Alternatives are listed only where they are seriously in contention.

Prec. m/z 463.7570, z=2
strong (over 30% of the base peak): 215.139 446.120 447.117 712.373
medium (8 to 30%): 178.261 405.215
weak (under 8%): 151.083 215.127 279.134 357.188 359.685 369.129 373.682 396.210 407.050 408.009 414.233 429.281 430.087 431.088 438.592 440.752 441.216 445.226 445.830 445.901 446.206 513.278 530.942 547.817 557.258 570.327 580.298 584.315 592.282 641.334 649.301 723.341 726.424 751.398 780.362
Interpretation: AERVGAGAPV
Posterior probability: 99%
Other candidates: nothing close
Modified residues: none
Formula: C39H67N13O13
Monoisotopic mass: 925.4981 Da
Intensity explained: 52%
Interpreted peaks: y2 at 215.139; b3 at 357.188; b9-H2O²⁺ at 396.210; b9²⁺ at 405.215; y5 at 414.233; b5 at 513.278; y7 at 570.327; b6 at 584.315; b7 at 641.334; b8 at 712.373; y8 at 726.424
Another precursor seems to contribute: FGGRSSGPY/2 at m/z 464.22, with y2 at 279.134; b6 at 592.282; b7 at 649.301; y7 at 723.341; y8 at 780.362

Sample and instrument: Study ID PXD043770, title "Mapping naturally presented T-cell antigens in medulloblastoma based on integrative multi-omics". The biological source of the sample is Homo sapiens. A protease was not used on the sample before the peptides were measured. MS instrument: Orbitrap Fusion Lumos | fragmentation: CID.